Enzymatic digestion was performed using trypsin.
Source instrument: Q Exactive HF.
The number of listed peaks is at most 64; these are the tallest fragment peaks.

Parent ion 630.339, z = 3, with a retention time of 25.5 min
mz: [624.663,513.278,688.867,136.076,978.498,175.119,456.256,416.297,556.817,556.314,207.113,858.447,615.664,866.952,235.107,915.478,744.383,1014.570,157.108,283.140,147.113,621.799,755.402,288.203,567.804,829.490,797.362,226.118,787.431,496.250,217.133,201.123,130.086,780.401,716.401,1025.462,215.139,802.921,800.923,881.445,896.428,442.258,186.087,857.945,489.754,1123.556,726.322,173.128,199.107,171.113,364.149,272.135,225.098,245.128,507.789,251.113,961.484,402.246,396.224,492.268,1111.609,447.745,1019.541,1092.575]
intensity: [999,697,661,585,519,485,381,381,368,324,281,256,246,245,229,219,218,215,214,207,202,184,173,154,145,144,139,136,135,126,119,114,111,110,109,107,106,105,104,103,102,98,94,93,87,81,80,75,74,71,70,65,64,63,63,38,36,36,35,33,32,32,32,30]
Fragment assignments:
m/z 175.12: y1
m/z 402.25: y3
m/z 780.40: y6
m/z 881.45: y7
m/z 978.50: y8
m/z 489.75: y8++
m/z 567.80: y9++
m/z 688.87: y11++
m/z 802.92: y13++
m/z 866.95: y14++
m/z 513.28: b4
m/z 755.40: b6
m/z 456.26: b7++
m/z 744.38: b12++
m/z 800.92: b13++
m/z 857.95: b14++
m/z 157.11: y1-H2O
m/z 272.14: y2-NH3
m/z 858.45: y14-NH3++
m/z 496.25: b4-NH3
m/z 447.75: b7-NH3++
m/z 1092.58: b9-NH3
m/z 624.66: prec-NH3+++
m/z 171.11: PT-CO internal
m/z 199.11: PT internal
m/z 136.08: immonium Y
Proposed peptides: {"RQLDIERPTYTNLNR": "99%"}
PTMs: none | Formula: C80H133N27O26 | Monoisotopic mass: 1887.9915 Da | Matched intensity: 56% | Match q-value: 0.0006 | Residues whose order the peaks leave open: L3-D4, I5-E6, Y10-N12
Another precursor seems to contribute: FPGQLNADLRK (2+, m/z 629.85): y1 147.11, b2 245.13, y3 416.30, y6 716.40, y7 829.49, y9 1014.57